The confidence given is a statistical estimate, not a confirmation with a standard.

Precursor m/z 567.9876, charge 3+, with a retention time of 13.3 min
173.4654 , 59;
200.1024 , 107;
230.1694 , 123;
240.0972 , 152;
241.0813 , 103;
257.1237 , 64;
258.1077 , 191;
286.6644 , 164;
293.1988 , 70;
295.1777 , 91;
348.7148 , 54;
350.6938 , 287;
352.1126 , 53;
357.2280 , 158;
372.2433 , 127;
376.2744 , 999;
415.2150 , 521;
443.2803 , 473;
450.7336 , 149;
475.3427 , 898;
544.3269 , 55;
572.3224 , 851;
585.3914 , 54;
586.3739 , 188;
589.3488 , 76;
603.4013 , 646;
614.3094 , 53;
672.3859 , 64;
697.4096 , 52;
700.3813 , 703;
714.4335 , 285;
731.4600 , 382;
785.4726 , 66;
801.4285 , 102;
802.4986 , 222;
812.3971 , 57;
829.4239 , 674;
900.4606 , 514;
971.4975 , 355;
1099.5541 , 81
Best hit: (+229.16)-AAAEQEAAQQVK(+229.16)
Chance of being right: 99%
Alternative assignments: none
Monoisotopic mass: 1700.9463 Da; Bonds covered: 10 of 11; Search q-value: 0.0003; Source protein: MICOS complex subunit MIC60 (CTHT_0073820, G0SHY5); Protein positions: 373-384; Organism: Chaetomium thermophilum; Measured neutral mass: 1700.941 Da
Matched peaks:
mz,ion
376.27,y_1
475.34,y_2
603.40,y_3
731.46,y_4
802.50,y_5
372.24,b_2
443.28,b_3
572.32,b_4
700.38,b_5
829.42,b_6
900.46,b_7
971.50,b_8
1099.55,b_9
585.39,y_3-18
586.37,y_3-17
714.43,y_4-17
785.47,y_5-17
812.40,b_6-17
544.33,a_4
672.39,a_5
801.43,a_6
200.10,int(AQ)
240.10,int(EQ-18)
257.12,int(QQ)
258.11,int(EQ)
230.17,whole tag

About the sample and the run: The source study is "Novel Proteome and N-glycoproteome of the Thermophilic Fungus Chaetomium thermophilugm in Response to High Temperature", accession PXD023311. Material from Thermochaetoides thermophila was analysed. Conditions of this sample: strain: CGMCC 3.17990; material: mycelium; medium: CCM medium; time: 3 days growth; temperature: 30, 50 and 55 °C mixed in one TMT set; fraction: 6. Proteins were digested with trypsin. Note that the data were acquired on Q Exactive Plus with HCD fragmentation.